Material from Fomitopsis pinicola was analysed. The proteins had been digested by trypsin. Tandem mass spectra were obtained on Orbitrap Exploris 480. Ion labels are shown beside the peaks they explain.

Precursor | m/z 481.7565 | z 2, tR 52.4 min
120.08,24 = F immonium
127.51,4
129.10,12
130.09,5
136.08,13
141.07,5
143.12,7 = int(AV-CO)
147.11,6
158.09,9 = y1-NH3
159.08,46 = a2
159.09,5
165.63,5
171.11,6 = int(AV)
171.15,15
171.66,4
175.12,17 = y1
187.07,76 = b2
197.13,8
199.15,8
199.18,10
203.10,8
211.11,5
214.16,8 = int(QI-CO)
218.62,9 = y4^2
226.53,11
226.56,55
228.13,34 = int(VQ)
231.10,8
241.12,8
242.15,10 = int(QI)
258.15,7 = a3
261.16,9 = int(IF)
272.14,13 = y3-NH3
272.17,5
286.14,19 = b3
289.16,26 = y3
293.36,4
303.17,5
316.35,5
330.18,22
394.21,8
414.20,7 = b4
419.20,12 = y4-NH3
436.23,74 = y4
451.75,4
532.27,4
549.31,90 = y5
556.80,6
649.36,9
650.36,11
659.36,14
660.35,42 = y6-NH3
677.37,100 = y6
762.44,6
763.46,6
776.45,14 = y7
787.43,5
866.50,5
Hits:
1. DAVQIFGGR, 0.99
Mass error: +0.3 ppm
Bond coverage: 6 of 8
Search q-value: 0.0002
Residues the ladder does not order: D1-A2